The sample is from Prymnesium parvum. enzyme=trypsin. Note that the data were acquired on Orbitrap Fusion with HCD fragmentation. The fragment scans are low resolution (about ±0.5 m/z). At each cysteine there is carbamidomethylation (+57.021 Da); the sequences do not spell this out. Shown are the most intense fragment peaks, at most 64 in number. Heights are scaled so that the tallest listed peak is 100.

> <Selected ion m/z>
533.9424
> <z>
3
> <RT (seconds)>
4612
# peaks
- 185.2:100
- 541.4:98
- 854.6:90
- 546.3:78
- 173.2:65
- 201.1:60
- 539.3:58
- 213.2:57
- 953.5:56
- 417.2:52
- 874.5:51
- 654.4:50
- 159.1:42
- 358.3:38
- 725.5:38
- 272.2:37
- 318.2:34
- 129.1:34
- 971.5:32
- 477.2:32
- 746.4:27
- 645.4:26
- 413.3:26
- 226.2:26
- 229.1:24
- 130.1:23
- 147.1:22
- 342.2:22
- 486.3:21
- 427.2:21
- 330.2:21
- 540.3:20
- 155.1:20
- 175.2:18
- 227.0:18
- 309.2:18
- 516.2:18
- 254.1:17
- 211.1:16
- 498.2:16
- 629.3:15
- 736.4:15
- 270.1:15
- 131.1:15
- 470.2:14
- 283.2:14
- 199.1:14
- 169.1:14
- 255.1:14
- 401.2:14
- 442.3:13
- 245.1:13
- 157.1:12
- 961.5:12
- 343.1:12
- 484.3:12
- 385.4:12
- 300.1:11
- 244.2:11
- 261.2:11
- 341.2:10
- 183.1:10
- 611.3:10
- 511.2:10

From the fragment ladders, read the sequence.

The neutral mass is 1598.805 Da for the 3+ precursor at m/z 533.9424.

y fragments, read from the C-terminus, starting with one water and one proton (19.018):
y1 147.1: +128.1 = K/Q
y2 261.2: +114.1 = N
y3 318.2: +57.0 = G
y4 417.2: +99.0 = V
y5 546.3: +129.1 = E
y6 645.4: +99.1 = V
y7 746.4: +101.0 = T
y(n) 874.5: +128.1 = a mass that would fit K/Q, or A + G
y(n) 971.5: +97.0 = P
From the last y ion to the intact peptide (MH+): 628.3 = a stretch that the mass alone does not identify

b series, reading in from the N-terminus, initial value a proton (1.007):
b2 159.1: +158.1 = a mass that would fit A + S, or G + T
b3 272.2: +113.1 = L/I
b4 401.2: +129.0 = E
b5 516.2: +115.0 = D
b6 629.3: +113.1 = L/I

That gives [gap 158.1]LEDLP[gap 128.1]TVEVGN(K/Q); these steps do not settle the rest. L = Leu or Ile.

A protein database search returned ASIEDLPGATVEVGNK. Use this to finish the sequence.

AS accounts for the 158.1 gap (calc. 158.069).
GA accounts for the 128.1 gap (calc. 128.059).
The peptide's calculated mass is 1598.815 Da.

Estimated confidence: 99%
Marked peaks: y1 147.1; y2 261.2; y3 318.2; y4 417.2; y5 546.3; y6 645.4; y7 746.4; y9 874.5; y10 971.5; y10²⁺ 486.3; b2 159.1; b3 272.2; b4 401.2; b5 516.2; b6 629.3; y1-H2O 129.1; b5-H2O 498.2; b6-H2O 611.3; a3 or y2-NH3 244.2